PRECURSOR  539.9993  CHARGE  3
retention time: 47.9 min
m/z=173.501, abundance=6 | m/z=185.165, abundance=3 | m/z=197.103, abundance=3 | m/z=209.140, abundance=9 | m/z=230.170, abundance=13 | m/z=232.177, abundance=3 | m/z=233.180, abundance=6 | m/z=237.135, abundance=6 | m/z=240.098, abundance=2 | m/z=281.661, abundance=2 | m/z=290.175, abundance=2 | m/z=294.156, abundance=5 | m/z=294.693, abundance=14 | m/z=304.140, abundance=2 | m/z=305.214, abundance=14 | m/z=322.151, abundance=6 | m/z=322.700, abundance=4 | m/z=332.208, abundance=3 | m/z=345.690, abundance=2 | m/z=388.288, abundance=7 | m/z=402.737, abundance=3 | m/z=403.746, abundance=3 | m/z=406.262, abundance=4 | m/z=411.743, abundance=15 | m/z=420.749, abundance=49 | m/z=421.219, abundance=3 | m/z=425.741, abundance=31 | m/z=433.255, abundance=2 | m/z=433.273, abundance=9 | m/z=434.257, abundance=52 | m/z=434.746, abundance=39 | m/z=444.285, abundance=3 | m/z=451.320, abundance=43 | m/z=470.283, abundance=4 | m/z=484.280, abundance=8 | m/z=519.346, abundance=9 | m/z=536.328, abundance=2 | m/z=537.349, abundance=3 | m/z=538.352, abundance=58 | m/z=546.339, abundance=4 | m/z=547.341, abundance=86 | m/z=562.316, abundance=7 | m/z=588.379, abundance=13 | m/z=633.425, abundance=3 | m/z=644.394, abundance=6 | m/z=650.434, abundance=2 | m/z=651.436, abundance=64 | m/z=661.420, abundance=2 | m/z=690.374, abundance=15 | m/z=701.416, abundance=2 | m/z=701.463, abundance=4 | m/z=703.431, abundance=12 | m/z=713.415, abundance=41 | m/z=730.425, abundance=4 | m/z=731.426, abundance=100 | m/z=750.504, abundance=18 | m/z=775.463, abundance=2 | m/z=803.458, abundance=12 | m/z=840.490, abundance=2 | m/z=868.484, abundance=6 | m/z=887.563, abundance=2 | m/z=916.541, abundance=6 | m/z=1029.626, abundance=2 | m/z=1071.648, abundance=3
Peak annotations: 451.320 y1 +K(tmtpro) | 538.352 y2 +S | 651.436 y3 +L | 750.504 y4 +V | 887.563 y5 +H | 444.285 y5(2+) | 1071.648 y7 +PS | 536.328 y7(2+) | 434.257 b1 +(tmtpro)-E | 547.341 b2 +I | 644.394 b3 +P | 731.426 b4 +S | 868.484 b5 +H | 434.746 b5(2+) | 484.280 b6(2+) +V | 633.425 y3-H2O | 713.415 b4-H2O | 425.741 b5-H2O(2+) | 406.262 a1 | 519.346 a2 | 703.431 a4 | 840.490 a5 | 209.140 int HV-CO | 237.135 int HV | 304.140 int PSH-H2O | 322.151 int PSH | 421.219 int PSHV | 305.214 cleaved tag
Suggested sequence: (tmtpro)-EIPSHVLSK(tmtpro), 99%
Mods: a TMTpro tag on the N-terminus and a TMTpro tag on K9
Precursor mass error: +0.9 ppm
Matched intensity: 73%
Cleavages seen: 8 of 8
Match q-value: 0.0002
Order not shown by the fragments: none

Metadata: The biological source of the sample is Rattus norvegicus. Sample details: material: whole brain. Proteins were subjected to digestion with trypsin. Instrument used: Orbitrap Fusion. Fragmentation used: HCD.